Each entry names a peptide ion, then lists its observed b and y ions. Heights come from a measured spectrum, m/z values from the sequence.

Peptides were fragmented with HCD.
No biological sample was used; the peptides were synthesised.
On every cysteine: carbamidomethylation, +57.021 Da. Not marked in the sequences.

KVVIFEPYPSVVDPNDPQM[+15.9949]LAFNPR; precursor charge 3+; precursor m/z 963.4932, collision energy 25
moz 175.119 intensity 2 annotation y1+
moz 272.172 intensity 39 annotation y2+
moz 327.239 intensity 4 annotation b3+
moz 386.215 intensity 24 annotation y3+
moz 440.323 intensity 8 annotation b4+
moz 533.283 intensity 17 annotation y4+
moz 545.279 intensity 43 annotation y9++
moz 580.821 intensity 2 annotation b10++
moz 587.392 intensity 10 annotation b5+
moz 602.793 intensity 9 annotation y10++
moz 604.320 intensity 21 annotation y5+
moz 630.355 intensity 3 annotation b11++
moz 659.814 intensity 1 annotation y11++
moz 679.890 intensity 2 annotation b12++
moz 708.340 intensity 100 annotation y12++
moz 716.434 intensity 21 annotation b6+
moz 717.404 intensity 7 annotation y6+
moz 737.403 intensity 3 annotation b13++
moz 765.854 intensity 20 annotation y13++
moz 813.487 intensity 1 annotation b7+
moz 815.388 intensity 3 annotation y14++
moz 864.440 intensity 6 annotation y7+
moz 900.464 intensity 2 annotation b16++
moz 956.965 intensity 8 annotation y17++
moz 976.550 intensity 22 annotation b8+
moz 992.498 intensity 2 annotation y8+
moz 1086.538 intensity 3 annotation b19++
moz 1087.023 intensity 7 annotation y19++
moz 1089.551 intensity 25 annotation y9+
moz 1143.080 intensity 2 annotation b20++
moz 1160.635 intensity 5 annotation b10+
moz 1178.598 intensity 3 annotation b21++
moz 1204.578 intensity 5 annotation y10+
moz 1252.133 intensity 1 annotation b22++
moz 1259.703 intensity 10 annotation b11+
moz 1309.154 intensity 2 annotation b23++
moz 1318.621 intensity 3 annotation y11+
moz 1358.772 intensity 15 annotation b12+
moz 1415.674 intensity 17 annotation y12+
moz 1473.799 intensity 29 annotation b13+
moz 1530.701 intensity 8 annotation y13+
moz 1629.769 intensity 2 annotation y14+
moz 1684.895 intensity 2 annotation b15+
moz 1799.921 intensity 6 annotation b16+

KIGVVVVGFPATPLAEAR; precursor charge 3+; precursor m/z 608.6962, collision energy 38
moz 175.119 intensity 14 annotation y1+
moz 246.156 intensity 29 annotation y2+
moz 328.690 intensity 18 annotation y6++
moz 375.199 intensity 5 annotation y3+
moz 379.214 intensity 2 annotation y7++
moz 398.276 intensity 4 annotation b4+
moz 446.236 intensity 27 annotation y4+
moz 497.345 intensity 10 annotation b5+
moz 559.320 intensity 26 annotation y5+
moz 596.413 intensity 20 annotation b6+
moz 656.373 intensity 100 annotation y6+
moz 695.481 intensity 5 annotation b7+
moz 752.503 intensity 19 annotation b8+
moz 757.420 intensity 22 annotation y7+
moz 828.457 intensity 18 annotation y8+
moz 899.571 intensity 21 annotation b9+
moz 925.510 intensity 38 annotation y9+

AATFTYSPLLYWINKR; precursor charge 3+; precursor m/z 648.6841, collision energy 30
moz 143.081 intensity 27 annotation b2+
moz 175.119 intensity 17 annotation y1+
moz 244.129 intensity 30 annotation b3+
moz 417.257 intensity 14 annotation y3+
moz 440.245 intensity 15 annotation y6++
moz 530.341 intensity 29 annotation y4+
moz 601.856 intensity 74 annotation y9++
moz 645.372 intensity 64 annotation y10++
moz 716.420 intensity 50 annotation y5+
moz 726.904 intensity 42 annotation y11++
moz 777.427 intensity 100 annotation y12++
moz 850.962 intensity 46 annotation y13++
moz 879.484 intensity 73 annotation y6+
moz 901.485 intensity 16 annotation y14++
moz 992.568 intensity 29 annotation y7+
moz 1202.704 intensity 47 annotation y9+
moz 1289.736 intensity 18 annotation y10+
moz 1452.800 intensity 7 annotation y11+

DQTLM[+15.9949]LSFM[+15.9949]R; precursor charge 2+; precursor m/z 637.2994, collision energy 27
moz 175.119 intensity 14 annotation y1+
moz 244.093 intensity 85 annotation b2+
moz 322.154 intensity 8 annotation y2+
moz 345.140 intensity 43 annotation b3+
moz 408.691 intensity 6 annotation y6++
moz 458.225 intensity 10 annotation b4+
moz 465.233 intensity 7 annotation y7++
moz 469.223 intensity 23 annotation y3+
moz 515.757 intensity 11 annotation y8++
moz 556.255 intensity 65 annotation y4+
moz 579.786 intensity 3 annotation y9++
moz 669.339 intensity 68 annotation y5+
moz 718.344 intensity 4 annotation b6+
moz 816.374 intensity 100 annotation y6+
moz 929.458 intensity 54 annotation y7+
moz 1030.506 intensity 67 annotation y8+

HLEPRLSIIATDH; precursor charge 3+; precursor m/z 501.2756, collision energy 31
moz 156.077 intensity 100 annotation y1+
moz 251.150 intensity 14 annotation b2+
moz 271.104 intensity 8 annotation y2+
moz 317.177 intensity 2 annotation b5++
moz 372.151 intensity 3 annotation y3+
moz 380.193 intensity 5 annotation b3+
moz 417.235 intensity 2 annotation b7++
moz 443.188 intensity 3 annotation y4+
moz 473.777 intensity 5 annotation b8++
moz 530.319 intensity 4 annotation b9++
moz 556.273 intensity 2 annotation y5+
moz 561.817 intensity 16 annotation y10++
moz 565.838 intensity 5 annotation b10++
moz 616.362 intensity 1 annotation b11++
moz 626.338 intensity 8 annotation y11++
moz 669.357 intensity 4 annotation y6+
moz 673.875 intensity 11 annotation b12++
moz 682.880 intensity 12 annotation y12++
moz 946.547 intensity 2 annotation b8+

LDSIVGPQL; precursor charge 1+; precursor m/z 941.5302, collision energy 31
moz 229.118 intensity 6 annotation b2+
moz 260.160 intensity 12 annotation y2+
moz 316.150 intensity 30 annotation b3+
moz 357.213 intensity 100 annotation y3+
moz 414.235 intensity 64 annotation y4+
moz 429.234 intensity 11 annotation b4+
moz 513.303 intensity 29 annotation y5+

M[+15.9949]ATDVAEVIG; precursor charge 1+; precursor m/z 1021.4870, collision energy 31
moz 219.080 intensity 64 annotation b2+
moz 320.127 intensity 20 annotation b3+
moz 435.154 intensity 100 annotation b4+
moz 534.223 intensity 68 annotation b5+
moz 605.260 intensity 28 annotation b6+
moz 734.303 intensity 69 annotation b7+
moz 833.371 intensity 28 annotation b8+

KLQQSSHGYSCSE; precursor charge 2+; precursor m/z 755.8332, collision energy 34
moz 148.060 intensity 31 annotation y1+
moz 235.092 intensity 57 annotation y2+
moz 242.186 intensity 39 annotation b2+
moz 370.245 intensity 35 annotation b3+
moz 395.123 intensity 63 annotation y3+
moz 405.217 intensity 19 annotation b7++
moz 433.728 intensity 100 annotation b8++
moz 482.155 intensity 30 annotation y4+
moz 515.259 intensity 57 annotation b9++
moz 558.775 intensity 81 annotation b10++
moz 585.336 intensity 7 annotation b5+
moz 638.791 intensity 56 annotation b11++
moz 645.218 intensity 7 annotation y5+
moz 672.367 intensity 13 annotation b6+
moz 682.307 intensity 48 annotation b12++
moz 702.240 intensity 20 annotation y6+
moz 809.426 intensity 57 annotation b7+
moz 839.299 intensity 46 annotation y7+
moz 866.448 intensity 33 annotation b8+
moz 926.331 intensity 22 annotation y8+
moz 1013.363 intensity 35 annotation y9+
moz 1029.511 intensity 59 annotation b9+
moz 1116.543 intensity 33 annotation b10+
moz 1141.422 intensity 9 annotation y10+
moz 1269.480 intensity 15 annotation y11+
moz 1382.564 intensity 17 annotation y12+

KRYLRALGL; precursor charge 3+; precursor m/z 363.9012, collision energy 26
moz 132.102 intensity 23 annotation y1+
moz 189.123 intensity 12 annotation y2+
moz 359.230 intensity 5 annotation b5++
moz 394.748 intensity 8 annotation b6++
moz 451.290 intensity 14 annotation b7++
moz 479.801 intensity 100 annotation b8++
moz 481.301 intensity 3 annotation y8++
moz 529.346 intensity 2 annotation y5+

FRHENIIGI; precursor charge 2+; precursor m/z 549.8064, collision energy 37
moz 132.102 intensity 9 annotation y1+
moz 189.123 intensity 13 annotation y2+
moz 285.643 intensity 11 annotation b4++
moz 302.207 intensity 3 annotation y3+
moz 304.177 intensity 7 annotation b2+
moz 342.664 intensity 100 annotation b5++
moz 399.206 intensity 12 annotation b6++
moz 441.236 intensity 8 annotation b3+
moz 570.278 intensity 15 annotation b4+
moz 684.321 intensity 80 annotation b5+
moz 797.405 intensity 33 annotation b6+
moz 910.489 intensity 4 annotation b7+
moz 967.511 intensity 4 annotation b8+